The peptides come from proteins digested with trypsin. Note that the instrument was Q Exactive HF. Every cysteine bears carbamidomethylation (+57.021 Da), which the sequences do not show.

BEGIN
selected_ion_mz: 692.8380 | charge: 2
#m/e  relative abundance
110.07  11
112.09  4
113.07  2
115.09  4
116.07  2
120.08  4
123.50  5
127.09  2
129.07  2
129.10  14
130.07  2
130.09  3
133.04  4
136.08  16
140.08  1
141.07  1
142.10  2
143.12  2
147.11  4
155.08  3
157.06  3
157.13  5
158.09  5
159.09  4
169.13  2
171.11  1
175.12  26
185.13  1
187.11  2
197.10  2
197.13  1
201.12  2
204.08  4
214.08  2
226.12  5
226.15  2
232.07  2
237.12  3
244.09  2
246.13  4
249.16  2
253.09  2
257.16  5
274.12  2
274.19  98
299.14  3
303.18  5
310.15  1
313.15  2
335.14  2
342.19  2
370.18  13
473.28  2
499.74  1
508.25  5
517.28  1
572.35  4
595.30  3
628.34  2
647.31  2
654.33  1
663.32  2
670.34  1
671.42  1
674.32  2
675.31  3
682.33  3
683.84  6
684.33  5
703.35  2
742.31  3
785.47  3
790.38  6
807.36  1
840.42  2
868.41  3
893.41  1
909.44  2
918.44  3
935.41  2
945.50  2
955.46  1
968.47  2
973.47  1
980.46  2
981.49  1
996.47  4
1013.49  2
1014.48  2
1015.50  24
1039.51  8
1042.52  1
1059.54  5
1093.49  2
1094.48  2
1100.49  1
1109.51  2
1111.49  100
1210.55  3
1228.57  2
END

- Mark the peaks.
  y1 +R = 175.12; y2 +V = 274.19; y4 +QD = 517.28; y5 +W = 703.35; y6 +S = 790.38; y7 +Q = 918.44; y8 +P = 1015.50; y8++ = 508.25; b1 +(+27.99)-Q = 157.06; b2 +G = 214.08; b3 +R = 370.18; b5 +PQ = 595.30; b6 +S = 682.33; b7 +W = 868.41; b8 +Q = 996.47; b9 +D = 1111.49; b10 +V = 1210.55; y1-NH3 = 158.09; y2-NH3 = 257.16; y8-NH3++ = 499.74; a1 = 129.07; a3 = 342.19; a6 = 654.33; a7 = 840.42; a8 = 968.47; parent-H2O++ = 683.84; parent-NH3++ = 684.33; internal PQ = 226.12; internal QD = 244.09; internal PQS = 313.15; internal PQSWQD = 742.31; immonium R-NH3 = 112.09; immonium W = 159.09

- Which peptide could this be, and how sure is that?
    (+27.99)-QGRPQSWQDVR (90%)

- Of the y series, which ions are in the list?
  y1, y2, y4, y5, y6, y7 and y8.